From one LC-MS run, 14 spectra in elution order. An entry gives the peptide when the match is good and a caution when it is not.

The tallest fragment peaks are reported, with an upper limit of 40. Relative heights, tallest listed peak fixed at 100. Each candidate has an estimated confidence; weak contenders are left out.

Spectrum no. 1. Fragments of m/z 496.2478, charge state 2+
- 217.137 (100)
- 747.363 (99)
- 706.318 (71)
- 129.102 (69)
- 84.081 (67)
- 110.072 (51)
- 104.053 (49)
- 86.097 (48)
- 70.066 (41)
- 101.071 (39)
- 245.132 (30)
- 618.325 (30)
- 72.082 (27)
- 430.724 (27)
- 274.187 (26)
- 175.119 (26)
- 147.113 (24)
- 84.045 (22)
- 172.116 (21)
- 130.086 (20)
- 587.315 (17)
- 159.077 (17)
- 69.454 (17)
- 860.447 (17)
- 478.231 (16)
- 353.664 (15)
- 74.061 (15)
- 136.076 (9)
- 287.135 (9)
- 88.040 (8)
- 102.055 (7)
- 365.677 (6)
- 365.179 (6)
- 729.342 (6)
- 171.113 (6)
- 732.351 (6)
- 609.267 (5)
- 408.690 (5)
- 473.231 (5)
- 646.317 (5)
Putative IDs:
1. MLEGEREK | 0.80
Precursor neutral mass: 990.481 Da
Fragment annotation:
* 147.113 = y1
* 618.325 = y5
* 747.363 = y6
* 860.447 = y7
* 430.724 = y7²⁺
* 245.132 = b2
* 129.102 = y1-H2O
* 130.086 = y1-NH3
* 365.179 = y6-H2O²⁺
* 217.137 = a2
* 84.045 = immonium E-H2O
* 84.081 = immonium K-NH3
* 86.097 = immonium L/I
* 102.055 = immonium E
* 104.053 = immonium M

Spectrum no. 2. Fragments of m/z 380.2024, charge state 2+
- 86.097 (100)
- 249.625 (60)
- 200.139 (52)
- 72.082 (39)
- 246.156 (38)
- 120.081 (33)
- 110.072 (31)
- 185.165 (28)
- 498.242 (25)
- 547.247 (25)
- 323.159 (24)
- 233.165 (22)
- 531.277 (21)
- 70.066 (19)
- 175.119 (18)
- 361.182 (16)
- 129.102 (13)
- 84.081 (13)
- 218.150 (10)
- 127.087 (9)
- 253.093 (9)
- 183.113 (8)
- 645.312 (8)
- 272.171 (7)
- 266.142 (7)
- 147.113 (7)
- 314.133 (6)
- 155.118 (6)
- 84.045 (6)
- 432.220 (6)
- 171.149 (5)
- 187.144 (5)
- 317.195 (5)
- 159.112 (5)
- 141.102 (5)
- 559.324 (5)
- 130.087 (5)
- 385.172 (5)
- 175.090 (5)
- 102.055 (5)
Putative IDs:
1. LVDDAAR | 0.90
Elemental formula: C31H54N10O12
Backbone bonds with an ion: 5 of 6
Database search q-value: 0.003
Precursor neutral mass: 758.390 Da
Fragment annotation:
* 175.119 = y1
* 246.156 = y2
* 317.195 = y3
* 432.220 = y4
* 547.247 = y5
* 185.165 = a2
* 72.082 = immonium V
* 86.097 = immonium L/I

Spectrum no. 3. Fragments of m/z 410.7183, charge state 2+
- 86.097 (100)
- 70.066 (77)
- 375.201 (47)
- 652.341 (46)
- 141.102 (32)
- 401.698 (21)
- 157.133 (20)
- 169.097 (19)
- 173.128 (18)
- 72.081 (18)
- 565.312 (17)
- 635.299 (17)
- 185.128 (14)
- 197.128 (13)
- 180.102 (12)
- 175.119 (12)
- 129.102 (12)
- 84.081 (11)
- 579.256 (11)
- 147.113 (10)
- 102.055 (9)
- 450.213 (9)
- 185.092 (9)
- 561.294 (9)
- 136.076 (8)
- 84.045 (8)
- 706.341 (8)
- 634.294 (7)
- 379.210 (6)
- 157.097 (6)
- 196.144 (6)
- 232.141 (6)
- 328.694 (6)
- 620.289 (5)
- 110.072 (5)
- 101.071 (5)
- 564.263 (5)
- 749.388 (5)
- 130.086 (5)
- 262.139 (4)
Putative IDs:
1. APSGVAYR | 0.70
Precursor neutral mass: 819.422 Da
Fragment annotation:
* 175.119 = y1
* 565.312 = y5
* 652.341 = y6
* 749.388 = y7
* 375.201 = y7²⁺
* 169.097 = b2
* 141.102 = a2
* 129.102 = internal GV-CO
* 157.097 = internal GV
* 185.092 = internal PS
* 70.066 = immonium P
* 72.081 = immonium V
* 136.076 = immonium Y

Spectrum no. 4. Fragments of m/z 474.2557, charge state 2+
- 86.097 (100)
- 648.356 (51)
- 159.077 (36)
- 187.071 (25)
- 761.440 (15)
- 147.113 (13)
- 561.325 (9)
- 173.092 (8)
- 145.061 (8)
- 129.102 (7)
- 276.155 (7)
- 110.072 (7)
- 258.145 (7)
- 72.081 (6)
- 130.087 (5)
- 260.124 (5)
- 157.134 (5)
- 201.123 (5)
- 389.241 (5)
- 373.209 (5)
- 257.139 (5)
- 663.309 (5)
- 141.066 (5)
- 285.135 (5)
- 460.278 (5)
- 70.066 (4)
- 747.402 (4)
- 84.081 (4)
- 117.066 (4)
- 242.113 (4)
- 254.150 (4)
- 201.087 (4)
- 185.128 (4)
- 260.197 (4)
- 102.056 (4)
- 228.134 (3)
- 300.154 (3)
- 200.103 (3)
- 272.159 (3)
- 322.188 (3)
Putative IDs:
1. DAISTALEK | 0.90
Elemental formula: C40H70N10O16
Backbone bonds with an ion: 7 of 8
Precursor neutral mass: 946.497 Da
Fragment annotation:
* 147.113 = y1
* 276.155 = y2
* 389.241 = y3
* 460.278 = y4
* 561.325 = y5
* 648.356 = y6
* 761.440 = y7
* 187.071 = b2
* 300.154 = b3
* 129.102 = y1-H2O
* 130.087 = y1-NH3
* 258.145 = y2-H2O
* 159.077 = a2
* 272.159 = a3
* 157.134 = internal AI-CO
* 173.092 = internal TA
* 185.128 = internal AI
* 201.123 = internal IS
* 242.113 = internal STA-H2O
* 260.124 = internal STA
* 373.209 = internal AIST
* 84.081 = immonium K-NH3
* 86.097 = immonium L/I
* 102.056 = immonium E

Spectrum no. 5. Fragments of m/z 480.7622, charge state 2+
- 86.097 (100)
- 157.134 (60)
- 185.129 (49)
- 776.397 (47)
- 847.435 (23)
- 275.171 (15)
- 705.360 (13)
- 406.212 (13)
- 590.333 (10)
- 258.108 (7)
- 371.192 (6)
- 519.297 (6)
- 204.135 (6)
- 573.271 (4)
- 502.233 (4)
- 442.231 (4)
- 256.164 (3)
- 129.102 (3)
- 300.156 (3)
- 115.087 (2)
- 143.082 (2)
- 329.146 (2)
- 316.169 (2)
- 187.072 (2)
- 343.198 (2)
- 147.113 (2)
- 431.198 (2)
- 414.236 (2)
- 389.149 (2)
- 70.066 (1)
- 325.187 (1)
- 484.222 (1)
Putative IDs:
1. AALMDAIQK | 0.65
2. AALDMAIQK | 0.20
Precursor neutral mass: 959.510 Da
Fragment annotation, taking the likeliest candidate:
* 147.113 = y1
* 275.171 = y2
* 705.360 = y6
* 143.082 = b2
* 256.164 = b3
* 502.233 = b5
* 573.271 = b6
* 129.102 = y1-H2O
* 484.222 = b5-H2O
* 115.087 = a2
* 300.156 = internal DAI
* 316.169 = internal ALM
* 431.198 = internal ALMD
* 86.097 = immonium L/I

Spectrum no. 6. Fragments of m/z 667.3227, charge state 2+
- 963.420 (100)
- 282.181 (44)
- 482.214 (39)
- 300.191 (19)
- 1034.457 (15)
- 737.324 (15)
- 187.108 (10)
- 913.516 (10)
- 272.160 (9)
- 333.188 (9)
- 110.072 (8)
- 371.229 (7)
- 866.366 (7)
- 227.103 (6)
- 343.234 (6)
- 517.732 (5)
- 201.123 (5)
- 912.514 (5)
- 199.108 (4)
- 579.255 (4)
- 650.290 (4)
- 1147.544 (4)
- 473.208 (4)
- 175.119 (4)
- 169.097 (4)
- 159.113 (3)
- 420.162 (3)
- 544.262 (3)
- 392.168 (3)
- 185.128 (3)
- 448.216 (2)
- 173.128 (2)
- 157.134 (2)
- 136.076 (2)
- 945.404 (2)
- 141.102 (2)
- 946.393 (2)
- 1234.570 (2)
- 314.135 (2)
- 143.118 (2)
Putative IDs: no confident match
Precursor neutral mass: 1332.631 Da

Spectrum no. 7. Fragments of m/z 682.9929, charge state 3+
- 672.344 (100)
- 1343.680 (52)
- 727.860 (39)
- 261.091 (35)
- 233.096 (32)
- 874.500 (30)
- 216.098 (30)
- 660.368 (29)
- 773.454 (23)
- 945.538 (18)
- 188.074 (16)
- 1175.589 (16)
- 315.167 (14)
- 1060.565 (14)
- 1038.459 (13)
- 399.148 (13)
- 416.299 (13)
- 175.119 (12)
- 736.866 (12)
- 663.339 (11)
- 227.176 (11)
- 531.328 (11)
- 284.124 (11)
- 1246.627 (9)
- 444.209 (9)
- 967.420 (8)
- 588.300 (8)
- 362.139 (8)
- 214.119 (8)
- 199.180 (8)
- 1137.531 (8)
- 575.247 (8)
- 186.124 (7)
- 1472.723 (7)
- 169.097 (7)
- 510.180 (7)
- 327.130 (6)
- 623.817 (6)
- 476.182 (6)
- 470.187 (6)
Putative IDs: unidentified
Precursor neutral mass: 2045.957 Da

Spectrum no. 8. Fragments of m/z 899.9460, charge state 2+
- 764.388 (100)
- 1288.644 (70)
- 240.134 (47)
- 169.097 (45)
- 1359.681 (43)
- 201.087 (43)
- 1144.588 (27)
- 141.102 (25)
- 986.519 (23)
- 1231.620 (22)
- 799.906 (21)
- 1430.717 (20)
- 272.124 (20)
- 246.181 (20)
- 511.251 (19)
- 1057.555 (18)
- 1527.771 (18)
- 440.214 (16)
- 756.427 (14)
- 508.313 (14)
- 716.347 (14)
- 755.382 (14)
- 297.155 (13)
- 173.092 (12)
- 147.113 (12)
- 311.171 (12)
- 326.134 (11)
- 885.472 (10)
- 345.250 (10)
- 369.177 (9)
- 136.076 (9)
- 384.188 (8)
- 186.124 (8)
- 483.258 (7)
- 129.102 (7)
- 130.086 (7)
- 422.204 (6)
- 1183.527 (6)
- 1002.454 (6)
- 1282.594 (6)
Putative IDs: no reliable match
Precursor neutral mass: 1797.877 Da

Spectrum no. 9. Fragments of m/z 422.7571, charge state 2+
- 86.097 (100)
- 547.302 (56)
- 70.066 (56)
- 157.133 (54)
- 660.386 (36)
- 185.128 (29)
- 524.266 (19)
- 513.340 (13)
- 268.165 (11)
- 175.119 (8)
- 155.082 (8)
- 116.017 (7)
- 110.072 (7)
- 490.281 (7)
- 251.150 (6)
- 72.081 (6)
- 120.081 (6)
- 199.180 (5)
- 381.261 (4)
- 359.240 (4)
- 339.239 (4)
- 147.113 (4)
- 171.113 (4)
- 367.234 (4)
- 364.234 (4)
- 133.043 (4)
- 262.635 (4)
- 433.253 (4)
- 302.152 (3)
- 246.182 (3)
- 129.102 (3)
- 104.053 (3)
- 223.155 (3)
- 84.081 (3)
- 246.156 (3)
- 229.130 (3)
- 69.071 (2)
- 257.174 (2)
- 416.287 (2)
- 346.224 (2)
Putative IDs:
1. ALIGMIAR | 0.95
Elemental formula: C37H69N11O9S
Backbone bonds with an ion: 6 of 7
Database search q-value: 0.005
Precursor neutral mass: 843.500 Da
Fragment annotation:
* 175.119 = y1
* 246.156 = y2
* 359.240 = y3
* 490.281 = y4
* 547.302 = y5
* 660.386 = y6
* 185.128 = b2
* 229.130 = y2-NH3
* 157.133 = a2
* 171.113 = internal IG
* 302.152 = internal IGM
* 86.097 = immonium L/I
* 104.053 = immonium M

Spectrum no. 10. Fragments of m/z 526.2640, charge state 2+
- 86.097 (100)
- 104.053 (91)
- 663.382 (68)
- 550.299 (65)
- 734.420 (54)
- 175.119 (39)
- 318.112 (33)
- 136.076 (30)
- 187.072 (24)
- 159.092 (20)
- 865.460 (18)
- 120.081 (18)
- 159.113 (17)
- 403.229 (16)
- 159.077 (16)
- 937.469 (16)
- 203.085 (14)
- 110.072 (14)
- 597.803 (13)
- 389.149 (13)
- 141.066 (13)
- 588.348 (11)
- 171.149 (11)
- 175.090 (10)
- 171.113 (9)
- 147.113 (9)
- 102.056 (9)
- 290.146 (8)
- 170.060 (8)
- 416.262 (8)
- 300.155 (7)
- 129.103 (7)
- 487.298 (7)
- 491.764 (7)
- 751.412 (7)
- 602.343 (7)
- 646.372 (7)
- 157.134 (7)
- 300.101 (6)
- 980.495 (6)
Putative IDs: no peptide assigned
Precursor neutral mass: 1050.513 Da

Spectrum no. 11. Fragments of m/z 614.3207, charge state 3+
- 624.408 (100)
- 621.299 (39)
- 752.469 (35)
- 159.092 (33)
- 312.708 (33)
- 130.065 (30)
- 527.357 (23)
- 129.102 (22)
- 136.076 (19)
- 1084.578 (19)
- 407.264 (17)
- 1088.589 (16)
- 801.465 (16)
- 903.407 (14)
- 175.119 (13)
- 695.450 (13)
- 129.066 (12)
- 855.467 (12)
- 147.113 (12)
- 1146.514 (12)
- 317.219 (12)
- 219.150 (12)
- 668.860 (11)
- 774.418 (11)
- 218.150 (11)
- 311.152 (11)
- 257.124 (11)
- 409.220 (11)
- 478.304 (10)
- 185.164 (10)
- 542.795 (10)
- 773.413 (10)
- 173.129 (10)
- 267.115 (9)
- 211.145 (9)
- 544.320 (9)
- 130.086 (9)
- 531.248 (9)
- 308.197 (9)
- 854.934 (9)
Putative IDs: unidentified
Precursor neutral mass: 1839.940 Da

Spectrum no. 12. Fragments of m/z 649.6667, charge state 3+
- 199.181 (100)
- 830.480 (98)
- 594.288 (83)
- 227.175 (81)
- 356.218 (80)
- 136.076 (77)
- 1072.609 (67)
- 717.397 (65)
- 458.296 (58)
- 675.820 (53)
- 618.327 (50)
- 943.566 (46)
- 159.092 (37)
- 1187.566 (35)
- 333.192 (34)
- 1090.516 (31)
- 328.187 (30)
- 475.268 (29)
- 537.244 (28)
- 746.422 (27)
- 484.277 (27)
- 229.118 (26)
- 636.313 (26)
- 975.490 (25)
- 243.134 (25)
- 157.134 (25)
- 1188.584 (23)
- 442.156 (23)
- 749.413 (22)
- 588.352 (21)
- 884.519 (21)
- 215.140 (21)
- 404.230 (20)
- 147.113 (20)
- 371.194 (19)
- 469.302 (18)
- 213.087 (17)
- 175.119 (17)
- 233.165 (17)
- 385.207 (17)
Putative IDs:
1. LDIVGVYPDNESAVAAWK | 0.98
Elemental formula: C89H135N21O28
Backbone bonds with an ion: 9 of 17
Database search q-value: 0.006
Precursor neutral mass: 1945.978 Da
Fragment annotation:
* 147.113 = y1
* 333.192 = y2
* 404.230 = y3
* 475.268 = y4
* 975.490 = y9
* 1090.516 = y10
* 1187.566 = y11
* 594.288 = y11²⁺
* 675.820 = y12²⁺
* 229.118 = b2
* 537.244 = y10-NH3²⁺
* 328.187 = internal DIV
* 385.207 = internal DIVG
* 136.076 = immonium Y
* 159.092 = immonium W
Likely co-fragmented peptide: LLEILVC[+57.0215]PLTK (2+), giving b2 227.175, b3 356.218, y4 458.296, b4 469.302, y5 618.327, y6 717.397, y7 830.480, y8 943.566, y9 1072.609

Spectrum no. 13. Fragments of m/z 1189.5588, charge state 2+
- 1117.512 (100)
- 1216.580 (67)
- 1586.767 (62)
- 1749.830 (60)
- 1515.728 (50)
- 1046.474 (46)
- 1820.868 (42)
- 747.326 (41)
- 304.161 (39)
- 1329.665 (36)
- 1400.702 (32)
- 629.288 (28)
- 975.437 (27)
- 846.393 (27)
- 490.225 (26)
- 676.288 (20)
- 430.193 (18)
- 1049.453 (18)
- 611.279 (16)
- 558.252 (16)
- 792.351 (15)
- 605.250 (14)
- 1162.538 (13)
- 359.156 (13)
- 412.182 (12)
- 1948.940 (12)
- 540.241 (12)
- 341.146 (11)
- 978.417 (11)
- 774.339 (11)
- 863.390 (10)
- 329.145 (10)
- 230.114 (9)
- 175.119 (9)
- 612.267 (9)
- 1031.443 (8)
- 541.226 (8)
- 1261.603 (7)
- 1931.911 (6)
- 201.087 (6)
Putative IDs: no reliable match
Precursor neutral mass: 2377.103 Da

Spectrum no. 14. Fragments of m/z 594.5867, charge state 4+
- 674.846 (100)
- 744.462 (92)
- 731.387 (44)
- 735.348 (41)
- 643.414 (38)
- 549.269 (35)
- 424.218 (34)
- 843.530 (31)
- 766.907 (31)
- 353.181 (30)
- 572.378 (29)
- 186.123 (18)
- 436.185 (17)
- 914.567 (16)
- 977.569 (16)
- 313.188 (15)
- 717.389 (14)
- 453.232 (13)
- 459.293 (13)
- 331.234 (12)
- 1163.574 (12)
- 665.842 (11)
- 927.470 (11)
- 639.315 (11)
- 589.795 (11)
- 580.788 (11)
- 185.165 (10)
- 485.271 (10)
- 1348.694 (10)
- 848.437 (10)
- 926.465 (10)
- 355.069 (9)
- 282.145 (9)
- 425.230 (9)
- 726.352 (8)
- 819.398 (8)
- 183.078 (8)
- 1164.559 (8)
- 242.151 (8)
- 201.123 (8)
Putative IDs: no reliable match
Precursor neutral mass: 2374.318 Da

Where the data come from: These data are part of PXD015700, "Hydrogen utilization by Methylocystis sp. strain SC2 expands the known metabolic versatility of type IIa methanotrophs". This one is from Methylocystis hydrogenophila. Cell pellets lysed by sonication in 2% sodium deoxycholate with TCEP at 95 °C, alkylated with iodoacetamide, digested with LysC and trypsin, SDC removed with TFA, C18 desalted; label-free LC-MS/MS on Q Exactive. The sample: strain: SC2; material: cells. The protein sample was treated with trypsin for digestion. Note that the instrument was Q Exactive.